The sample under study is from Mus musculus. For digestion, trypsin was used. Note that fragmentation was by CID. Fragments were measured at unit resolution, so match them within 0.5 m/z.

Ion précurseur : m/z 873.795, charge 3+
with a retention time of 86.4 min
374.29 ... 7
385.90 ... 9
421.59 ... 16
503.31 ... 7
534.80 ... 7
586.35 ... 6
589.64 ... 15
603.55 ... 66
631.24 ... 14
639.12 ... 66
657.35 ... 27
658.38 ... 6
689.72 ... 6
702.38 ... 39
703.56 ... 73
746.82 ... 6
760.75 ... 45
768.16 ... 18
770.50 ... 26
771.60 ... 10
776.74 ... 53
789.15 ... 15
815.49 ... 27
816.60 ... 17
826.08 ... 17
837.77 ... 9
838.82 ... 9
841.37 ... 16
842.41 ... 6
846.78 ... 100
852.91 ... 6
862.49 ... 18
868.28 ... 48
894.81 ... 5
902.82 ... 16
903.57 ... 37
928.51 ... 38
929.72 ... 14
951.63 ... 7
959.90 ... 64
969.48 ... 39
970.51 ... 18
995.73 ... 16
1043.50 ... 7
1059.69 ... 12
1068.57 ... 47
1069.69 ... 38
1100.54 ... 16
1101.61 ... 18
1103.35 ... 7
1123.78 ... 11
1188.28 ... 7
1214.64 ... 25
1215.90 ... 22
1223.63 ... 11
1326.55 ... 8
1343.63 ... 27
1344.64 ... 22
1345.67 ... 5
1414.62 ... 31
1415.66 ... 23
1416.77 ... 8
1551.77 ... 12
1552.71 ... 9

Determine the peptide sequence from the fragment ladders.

For the precursor at m/z 873.795 in charge state 3+, the neutral mass is 2618.363 Da.

y series, reading in from the C-terminus, initial value water plus a proton (19.018):
y 374.29: +355.27 = a gap, not read here
y 503.31: +129.02 = E
y 631.24: +127.93 = Q
y 702.38: +71.14 = A
y 815.49: +113.11 = L/I
y 928.51: +113.02 = L/I
y 1043.50: +114.99 = D
y 1100.54: +57.04 = G
y 1214.64: +114.10 = N
y 1343.63: +128.99 = E
y 1414.62: +70.99 = A
y 1551.77: +137.15 = H
Intact peptide (MH+) less the final y ion: 1067.60 = a gap, not read here

b ions in order from the N-terminus, measured from a proton (1.007):
b 586.35: +585.34 = a gap, not read here
b 657.35: +71.00 = A
b 770.50: +113.15 = L/I
b 841.37: +70.87 = A
b 969.48: +128.11 = Q
b 1068.57: +99.09 = V

Together the steps give <585.34>ALAQVHAENGDLLAQE<355.27>, with each open stretch written as its mass. Each L may be isoleucine.

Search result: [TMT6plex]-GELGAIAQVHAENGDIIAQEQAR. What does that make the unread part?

585.34 Da is [TMT6plex]-GELG, whose residues add up to 585.333.
355.27 Da is QAR, whose residues add up to 355.197.
The peptide's calculated mass is 2618.362 Da.

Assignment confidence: 99%
Annotated peaks: 846.78 = b15²⁺; 703.56 = b12²⁺; 639.12 = b11²⁺; 603.55 = b10²⁺; 959.90 = b17²⁺; 776.74 = y14²⁺; 1068.57 = b9; 760.75 = b13²⁺; 702.38 = y6; 969.48 = b8; 928.51 = y8; 1069.69 = b9 M+1; 1414.62 = y13; 657.35 = b5; 1343.63 = y12; 815.49 = y7; 770.50 = b6; 1214.64 = y11; 1415.66 = y13 M+1; 1344.64 = y12 M+1; 970.51 = b8 M+1; 816.60 = y7 M+1; 826.08 = y15²⁺; 1100.54 = y10; 841.37 = b7; 902.82 = b16²⁺; 789.15 = b14²⁺; 631.24 = y5; 1551.77 = y14; 1123.78 = b20²⁺; 771.60 = b6 M+1; 1552.71 = y14 M+1; 385.90 = b6²⁺; 503.31 = y4; 534.80 = b9²⁺; 1043.50 = y9; 374.29 = y3; 586.35 = b4; 658.38 = b5 M+1; 842.41 = b7 M+1